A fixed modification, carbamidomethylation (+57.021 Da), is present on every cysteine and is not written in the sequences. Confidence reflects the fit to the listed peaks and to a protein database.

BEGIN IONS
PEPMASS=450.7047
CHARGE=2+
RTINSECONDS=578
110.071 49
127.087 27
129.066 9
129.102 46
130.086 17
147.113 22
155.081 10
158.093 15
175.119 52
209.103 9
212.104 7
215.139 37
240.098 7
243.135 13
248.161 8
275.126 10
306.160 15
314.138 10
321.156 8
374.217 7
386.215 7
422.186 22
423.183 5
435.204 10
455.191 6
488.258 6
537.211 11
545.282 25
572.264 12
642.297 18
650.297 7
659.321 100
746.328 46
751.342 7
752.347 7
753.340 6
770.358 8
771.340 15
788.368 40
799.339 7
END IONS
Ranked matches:
- GPSSHEMR (secure)
Molecular formula: C35H57N13O13S | Explained intensity: 32% | Bond coverage: 5 of 7 | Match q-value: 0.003 | Protein: Cleavage stimulation factor subunit 2 tau variant (CSTF2T, Q9H0L4) | Residues: 374-381 | Observed mass: 899.395 Da | Stretches of unproven order: G1-P2
Peaks accounted for: 175.119 = y1; 306.160 = y2; 435.204 = y3; 572.264 = y4; 746.328 = y6; 155.081 = b2; 158.093 = y1-NH3; 127.087 = a2; 110.071 = immonium H
Probably mixed in: LENGNQAR (2+, m/z 451.23): 243.135 = b2; 374.217 = y3; 488.258 = y4; 545.282 = y5; 659.321 = y6; 788.368 = y7

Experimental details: Source species: Homo sapiens. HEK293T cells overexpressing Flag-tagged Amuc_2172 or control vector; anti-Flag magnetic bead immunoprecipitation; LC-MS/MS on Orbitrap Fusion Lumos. Conditions of this sample: strain: HEK293T; material: cells; genotype: overexpression of Flag-tagged Amuc_2172; treatment: bait: Flag-Amuc_2172; extract: anti-Flag immunoprecipitation. Proteins were digested with trypsin. Spectra were recorded on Orbitrap Fusion Lumos using HCD fragmentation.